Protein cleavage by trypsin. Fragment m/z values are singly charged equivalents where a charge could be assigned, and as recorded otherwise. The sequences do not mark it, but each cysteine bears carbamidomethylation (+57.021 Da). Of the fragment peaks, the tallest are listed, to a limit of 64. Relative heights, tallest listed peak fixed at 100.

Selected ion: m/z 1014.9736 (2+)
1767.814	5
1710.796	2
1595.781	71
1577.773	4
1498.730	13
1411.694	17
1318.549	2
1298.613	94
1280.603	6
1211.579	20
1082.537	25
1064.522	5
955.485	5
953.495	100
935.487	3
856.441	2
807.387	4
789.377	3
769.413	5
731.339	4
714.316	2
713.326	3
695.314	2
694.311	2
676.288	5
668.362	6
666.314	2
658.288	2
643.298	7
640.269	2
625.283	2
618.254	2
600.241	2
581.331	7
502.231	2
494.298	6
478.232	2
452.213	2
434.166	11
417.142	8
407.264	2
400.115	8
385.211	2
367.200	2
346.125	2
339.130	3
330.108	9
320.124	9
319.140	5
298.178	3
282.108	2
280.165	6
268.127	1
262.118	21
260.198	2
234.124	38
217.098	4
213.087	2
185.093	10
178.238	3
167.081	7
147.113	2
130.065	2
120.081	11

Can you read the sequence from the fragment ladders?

Precursor at m/z 1014.9736 and 2+, hence neutral mass 2027.933 Da.

y ions, from the C-terminus, starting at water plus a proton (19.018):
y1 147.113: +128.095 = K
y2 260.198: +113.085 = L/I
y3 407.264: +147.066 = F
y4 494.298: +87.034 = S
y5 581.331: +87.033 = S
y6 668.362: +87.031 = S
y7 769.413: +101.051 = T
y8 856.441: +87.028 = S
y9 953.495: +97.054 = P
y10 1082.537: +129.042 = E
y11 1211.579: +129.042 = E
y12 1298.613: +87.034 = S
y13 1411.694: +113.081 = L/I
y14 1498.730: +87.036 = S
y15 1595.781: +97.051 = P
y16 1710.796: +115.015 = D
MH+ exceeds the last y ion by 318.14, corresponding to a gap that this step does not resolve

b ions, from the N-terminus, starting at a proton (1.007):
b2 262.118: +261.111 = possibly F + N (order not shown)
b3 319.140: +57.022 = G
b4 434.166: +115.026 = D
b6 618.254: +184.088 = possibly P + S (order not shown)
b7 731.339: +113.085 = L/I

Together the steps give [261.111 Da]GDPSLSEEPSTSSSFLK, with each open stretch written as its mass. Leu and Ile weigh the same, so both are written L.

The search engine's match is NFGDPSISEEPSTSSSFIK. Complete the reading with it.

NF accounts for the 261.111 gap (calc. 261.111).
Calculated mass 2027.932 Da; observed 2027.933 Da.

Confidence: 99%
Fragment ions: 147.113 is y1, 260.198 is y2, 407.264 is y3, 494.298 is y4, 581.331 is y5, 668.362 is y6, 769.413 is y7, 856.441 is y8, 953.495 is y9, 1082.537 is y10, 1211.579 is y11, 1298.613 is y12, 1411.694 is y13, 1498.730 is y14, 1595.781 is y15, 1710.796 is y16, 262.118 is b2, 319.140 is b3, 434.166 is b4, 618.254 is b6, 731.339 is b7, 935.487 is y9-H2O, 1064.522 is y10-H2O, 1280.603 is y12-H2O, 1577.773 is y15-H2O, 417.142 is b4-NH3, 600.241 is b6-H2O, 713.326 is b7-H2O, 714.316 is b7-NH3, 234.124 is a2, 167.081 is int(PS-H2O), 185.093 is int(PS), 213.087 is int(DP), 280.165 is int(PSI-H2O), 298.178 is int(PSI), 320.124 is int(FGD), 346.125 is int(SEE), 385.211 is int(PSIS), 643.298 is int(PSISEE), 120.081 is imm F